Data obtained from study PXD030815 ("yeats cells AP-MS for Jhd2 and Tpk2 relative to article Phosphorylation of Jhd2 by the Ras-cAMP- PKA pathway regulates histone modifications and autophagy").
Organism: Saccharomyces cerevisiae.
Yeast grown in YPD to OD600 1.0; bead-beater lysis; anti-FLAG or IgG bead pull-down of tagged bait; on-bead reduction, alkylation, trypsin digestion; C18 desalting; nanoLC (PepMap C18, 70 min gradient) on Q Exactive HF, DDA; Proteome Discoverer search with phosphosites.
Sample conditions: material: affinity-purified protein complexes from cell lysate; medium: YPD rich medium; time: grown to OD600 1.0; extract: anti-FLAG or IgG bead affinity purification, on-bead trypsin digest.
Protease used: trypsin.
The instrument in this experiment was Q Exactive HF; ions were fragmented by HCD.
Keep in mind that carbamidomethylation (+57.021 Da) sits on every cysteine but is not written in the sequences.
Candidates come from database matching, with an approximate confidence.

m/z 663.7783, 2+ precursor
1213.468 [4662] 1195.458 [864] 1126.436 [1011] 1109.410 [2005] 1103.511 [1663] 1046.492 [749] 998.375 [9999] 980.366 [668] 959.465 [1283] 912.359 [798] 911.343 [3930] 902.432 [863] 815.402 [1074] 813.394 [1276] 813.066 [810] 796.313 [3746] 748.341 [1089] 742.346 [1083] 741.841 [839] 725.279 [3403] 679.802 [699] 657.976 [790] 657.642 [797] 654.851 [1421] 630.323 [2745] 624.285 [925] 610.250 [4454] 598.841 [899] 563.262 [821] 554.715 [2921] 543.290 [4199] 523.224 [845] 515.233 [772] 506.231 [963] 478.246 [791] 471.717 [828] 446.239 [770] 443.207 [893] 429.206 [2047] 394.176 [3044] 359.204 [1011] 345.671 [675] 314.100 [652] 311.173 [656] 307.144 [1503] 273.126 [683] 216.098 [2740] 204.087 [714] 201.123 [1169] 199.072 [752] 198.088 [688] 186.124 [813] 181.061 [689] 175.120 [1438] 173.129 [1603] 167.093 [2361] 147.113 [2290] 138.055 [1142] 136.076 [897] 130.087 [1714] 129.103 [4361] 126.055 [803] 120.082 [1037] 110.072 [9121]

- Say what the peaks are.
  {"147.113": "y1", "307.144": "y2", "394.176": "y3", "523.224": "y4", "610.250": "y5", "725.279": "y6", "796.313": "y7", "911.343": "y8", "998.375": "y9", "1126.436": "y10", "1213.468": "y11", "201.123": "b2", "129.103": "y1-H2O", "130.087": "y1-NH3", "980.366": "y9-H2O", "1109.410": "y10-NH3", "554.715": "y10-H2O++", "1195.458": "y11-H2O", "311.173": "b3-H2O", "173.129": "a2", "198.088": "internal-SQ-H2O", "216.098": "internal-SQ"}

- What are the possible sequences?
  #1 ISQSDADSESCK 99%

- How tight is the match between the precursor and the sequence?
  The mass error is +1.1 ppm, as the calculated m/z is 663.7775.

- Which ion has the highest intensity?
  Ion y9 is the peak at m/z 998.375: the last 9 residues (SDADSESCK), charge 1+.

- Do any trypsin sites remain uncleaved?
  There are none.